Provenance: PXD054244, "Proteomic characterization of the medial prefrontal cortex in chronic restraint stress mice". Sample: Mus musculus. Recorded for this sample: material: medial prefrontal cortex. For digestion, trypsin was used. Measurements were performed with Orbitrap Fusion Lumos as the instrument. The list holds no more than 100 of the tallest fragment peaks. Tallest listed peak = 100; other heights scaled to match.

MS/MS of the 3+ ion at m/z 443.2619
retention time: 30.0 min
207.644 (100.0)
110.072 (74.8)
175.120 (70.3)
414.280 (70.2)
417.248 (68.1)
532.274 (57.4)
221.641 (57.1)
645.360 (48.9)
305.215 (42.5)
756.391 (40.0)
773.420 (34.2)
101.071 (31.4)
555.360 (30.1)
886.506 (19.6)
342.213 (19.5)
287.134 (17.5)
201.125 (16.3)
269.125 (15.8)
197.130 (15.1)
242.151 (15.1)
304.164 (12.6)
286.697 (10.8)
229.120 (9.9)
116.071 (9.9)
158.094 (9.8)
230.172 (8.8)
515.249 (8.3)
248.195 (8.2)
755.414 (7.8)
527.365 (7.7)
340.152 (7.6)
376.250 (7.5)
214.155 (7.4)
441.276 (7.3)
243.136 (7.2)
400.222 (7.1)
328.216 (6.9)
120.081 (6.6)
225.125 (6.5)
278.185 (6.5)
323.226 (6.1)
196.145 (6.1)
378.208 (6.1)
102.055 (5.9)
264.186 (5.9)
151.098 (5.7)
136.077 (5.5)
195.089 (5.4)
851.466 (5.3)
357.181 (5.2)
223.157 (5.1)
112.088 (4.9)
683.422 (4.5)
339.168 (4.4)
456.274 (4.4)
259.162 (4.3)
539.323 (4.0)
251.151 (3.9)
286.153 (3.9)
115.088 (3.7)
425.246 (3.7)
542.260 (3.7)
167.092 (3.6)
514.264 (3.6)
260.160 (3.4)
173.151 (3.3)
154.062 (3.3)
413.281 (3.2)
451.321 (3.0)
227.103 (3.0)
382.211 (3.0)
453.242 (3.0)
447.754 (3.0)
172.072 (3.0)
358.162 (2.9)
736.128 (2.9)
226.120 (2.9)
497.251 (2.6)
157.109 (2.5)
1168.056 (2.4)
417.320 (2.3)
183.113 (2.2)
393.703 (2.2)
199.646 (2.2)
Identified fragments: 175.120 = y1 +R | 304.164 = y2 +E | 417.248 = y3 +I | 532.274 = y4 +D | 645.360 = y5 +I | 773.420 = y6 +Q | 886.506 = y7 +L | 221.641 = b1++ +[TMTpro]-H | 555.360 = b2 +L | 278.185 = b2++ | 683.422 = b3 +Q | 342.213 = b3++ | 456.274 = b5++ +ID | 157.109 = y1-H2O | 158.094 = y1-NH3 | 286.153 = y2-H2O | 287.134 = y2-NH3 | 400.222 = y3-NH3 | 514.264 = y4-H2O | 515.249 = y4-NH3 | 755.414 = y6-H2O | 756.391 = y6-NH3 | 378.208 = y6-H2O++ | 447.754 = b5-NH3++ | 414.280 = a1 | 527.365 = a2 | 201.125 = internal ID-CO | 214.155 = internal LQ-CO | 225.125 = internal IE-H2O | 229.120 = internal ID | 242.151 = internal LQ | 243.136 = internal IE | 340.152 = internal DIE-H2O | 357.181 = internal QID | 358.162 = internal DIE | 101.071 = imm Q | 102.055 = imm E | 110.072 = imm H | 112.088 = imm R-NH3 | 305.215 = whole tag
Likeliest peptide: [TMTpro]-HLQIDIER
Confidence: very strong, 99%
PTMs: a TMTpro tag on the N-terminus | Elemental formula: C52[13C]7H99N15[15N]2O17 | Monoisotopic mass: 1326.7580 Da | Matched intensity: 73% | Bonds covered: 7 of 7 | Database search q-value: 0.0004 | Protein match: Protein diaphanous homolog 1 (Diaph1, O08808) | Protein positions: 447-454 | Observed mass: 1326.764 Da | Residues the ladder does not order: none